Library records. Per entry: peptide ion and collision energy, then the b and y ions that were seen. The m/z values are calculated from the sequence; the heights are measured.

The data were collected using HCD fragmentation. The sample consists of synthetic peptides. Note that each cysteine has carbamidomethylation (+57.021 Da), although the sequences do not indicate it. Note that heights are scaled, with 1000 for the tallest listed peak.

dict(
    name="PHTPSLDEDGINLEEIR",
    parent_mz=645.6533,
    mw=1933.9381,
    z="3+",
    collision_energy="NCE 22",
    moz=[175.119, 235.119, 288.203, 330.190, 336.167, 374.685, 387.211, 417.246, 439.206, 443.753, 496.720, 520.251, 525.230, 529.777, 546.288, 581.772, 594.299, 633.336, 638.794, 659.372, 695.336, 748.362, 759.857, 773.415, 800.397, 824.378, 877.405, 886.499, 943.521, 992.432, 1049.453, 1058.548, 1162.537, 1187.590, 1276.580],
    y=[70, 90, 90, 20, 50, 120, 170, 130, 140, 120, 100, 20, 280, 150, 450, 230, 100, 80, 350, 360, 160, 170, 90, 1000, 60, 70, 170, 110, 100, 70, 390, 190, 140, 20, 30],
    annotation=["y1+", "b2+", "y2+", "y5++", "b3+", "b7++", "y6++", "y3+", "b8++", "y7++", "b9++", "b5+", "b10++", "y9++", "y4+", "b11++", "y10++", "b6+", "b12++", "y5+", "b13++", "b7+", "b14++", "y6+", "y14++", "b15++", "b8+", "y7+", "y8+", "b9+", "b10+", "y9+", "b11+", "y10+", "b12+"]
)

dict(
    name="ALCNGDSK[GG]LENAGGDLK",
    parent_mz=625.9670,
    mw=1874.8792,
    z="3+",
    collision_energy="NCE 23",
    moz=[147.113, 185.128, 260.197, 337.677, 345.159, 402.198, 432.245, 458.740, 459.202, 480.714, 489.267, 537.256, 560.304, 579.809, 601.777, 623.325, 631.250, 658.799, 674.347, 680.839, 694.317, 709.350, 718.282, 766.371, 803.389, 808.852, 846.386, 902.928, 916.473, 960.420, 1073.504, 1202.547],
    y=[40, 190, 150, 30, 140, 10, 20, 30, 20, 20, 190, 20, 140, 30, 50, 70, 40, 50, 300, 30, 40, 160, 20, 390, 230, 50, 1000, 30, 110, 50, 30, 20],
    annotation=["y1+", "b2+", "y2+", "y7++", "b3+", "y8++", "y4+", "y9++", "b4+", "b8++", "y5+", "b9++", "y6+", "y10++", "b10++", "y11++", "b6+", "b11++", "y7+", "y12++", "b12++", "y13++", "b7+", "y14++", "y8+", "b15++", "y15++", "y16++", "y9+", "b8+", "b9+", "b10+"]
)

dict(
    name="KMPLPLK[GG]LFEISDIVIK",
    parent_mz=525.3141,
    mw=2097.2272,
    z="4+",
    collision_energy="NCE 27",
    moz=[147.113, 260.143, 260.197, 284.170, 337.708, 357.195, 359.265, 470.280, 472.349, 518.323, 587.376, 656.378, 657.385, 674.408, 680.416, 709.916, 712.920, 766.458, 787.492, 813.950, 814.985, 916.535, 1063.603],
    y=[130, 100, 80, 130, 130, 120, 150, 710, 130, 80, 240, 330, 170, 1000, 100, 250, 140, 200, 350, 100, 370, 210, 180],
    annotation=["y1+", "b2+", "y2+", "b5++", "y6++", "b3+", "y3+", "b4+", "y4+", "b8++", "y5+", "b10++", "y16+++", "y6+", "b6+", "y11++", "b11++", "y12++", "y7+", "b13++", "y13++", "y8+", "y9+"]
)

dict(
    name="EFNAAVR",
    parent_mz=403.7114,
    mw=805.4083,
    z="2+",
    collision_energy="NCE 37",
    moz=[175.119, 274.187, 277.118, 345.224, 416.262, 530.305, 677.373],
    y=[1000, 550, 20, 590, 660, 920, 70],
    annotation=["y1+", "y2+", "b2+", "y3+", "y4+", "y5+", "y6+"]
)

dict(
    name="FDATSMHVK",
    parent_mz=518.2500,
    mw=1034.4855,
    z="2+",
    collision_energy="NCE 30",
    moz=[147.113, 246.181, 263.103, 334.140, 351.684, 383.240, 387.202, 444.716, 514.281, 601.313, 702.360, 773.397, 790.319, 888.424],
    y=[290, 110, 940, 150, 70, 170, 100, 60, 130, 460, 550, 1000, 20, 660],
    annotation=["y1+", "y2+", "b2+", "b3+", "y6++", "y3+", "y7++", "y8++", "y4+", "y5+", "y6+", "y7+", "b7+", "y8+"]
)

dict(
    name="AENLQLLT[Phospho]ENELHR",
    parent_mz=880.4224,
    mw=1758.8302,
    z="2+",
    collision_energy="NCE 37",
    moz=[175.119, 201.087, 312.178, 315.130, 425.262, 428.214, 554.305, 556.273, 668.347, 669.357, 793.367, 797.390, 1204.572],
    y=[390, 540, 220, 1000, 240, 370, 120, 110, 420, 120, 40, 370, 70],
    annotation=["y1+", "b2+", "y2+", "b3+", "y3+", "b4+", "y4+", "b5+", "y5+", "b6+", "b13++", "y6+", "y9+"]
)